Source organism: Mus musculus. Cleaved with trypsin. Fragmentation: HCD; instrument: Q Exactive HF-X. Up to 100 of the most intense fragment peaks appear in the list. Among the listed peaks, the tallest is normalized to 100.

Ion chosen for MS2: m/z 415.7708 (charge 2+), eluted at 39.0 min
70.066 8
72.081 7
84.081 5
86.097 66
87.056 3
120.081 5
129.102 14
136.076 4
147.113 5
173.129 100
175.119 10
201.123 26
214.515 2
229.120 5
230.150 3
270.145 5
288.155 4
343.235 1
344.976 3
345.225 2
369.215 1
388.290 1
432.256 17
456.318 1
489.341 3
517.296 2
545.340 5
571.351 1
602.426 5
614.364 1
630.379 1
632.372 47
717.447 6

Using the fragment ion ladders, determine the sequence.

Precursor m/z 415.7708, charge 2+, neutral mass 829.527 Da.

Reading the y ions from the C-terminus, with water plus a proton (19.018) as the start:
y1 147.113: +128.095 = K
y3 388.290: +241.177 = a gap that could be K + L/I
y4 489.341: +101.051 = T
y5 602.426: +113.085 = L/I
y6 717.447: +115.021 = D
Going from the last y ion to the whole peptide (MH+): 113.09 = L/I

Series: b; read from: N-terminus; start: a proton (1.007):
b2 229.120: +228.113 = a gap that could be D + L/I, or E + V, or M + P
b(n) 571.351: +342.231 = a stretch of undetermined residues
From the end of the b ladder to the whole peptide (MH+, less water): 241.17 = a gap that could be K + L/I

Across the two ladders, b 571.351 to the complement of y 388.290: 128.10 = K
Across the two ladders, b 571.351 to the complement of y 147.113: 113.08 = L/I

LDLTKLK matches; calculated mass 829.527 Da. These steps cannot tell L from I.

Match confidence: 99%
Peak identities: imm. K-NH3 84.081, imm. L/I 86.097, y(1)-H2O 129.102, y(1) 147.113, a(2) 201.123, b(2) 229.120, int(LTK) 343.235, y(3) 388.290, int(LTKL) 456.318, y(4) 489.341, b(5) 571.351, y(5) 602.426, y(6) 717.447